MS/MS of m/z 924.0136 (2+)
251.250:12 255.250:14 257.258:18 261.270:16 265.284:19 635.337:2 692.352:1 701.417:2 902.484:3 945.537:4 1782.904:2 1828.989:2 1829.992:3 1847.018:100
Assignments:
- b3, 635.337
- b4, 692.352
- y3, 701.417
- b6, 902.484
- y5, 945.537
- prec, 1847.018
Putative peptide: (tmtpro)-DSQGPLPFYSK(tmtpro) [0.90]
Elemental formula: C73[13C]14H133N15[15N]4O24 | Monoisotopic mass: 1846.0122 Da | Precursor mass error: +0.2 ppm | Share of listed intensity explained: 57% | Backbone bonds with an ion: 4 of 10 | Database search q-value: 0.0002 | Precursor neutral mass: 1846.013 Da

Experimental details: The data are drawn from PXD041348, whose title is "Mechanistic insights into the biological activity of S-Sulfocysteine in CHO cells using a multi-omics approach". Species: Cricetulus griseus. Experimental condition: run type: fraction series; strain: CHO-K1 GS; material: cells; extract: tryptic peptides, high pH reversed-phase fraction; fraction: fraction 3. Protease used: trypsin. Data were collected on timsTOF Pro.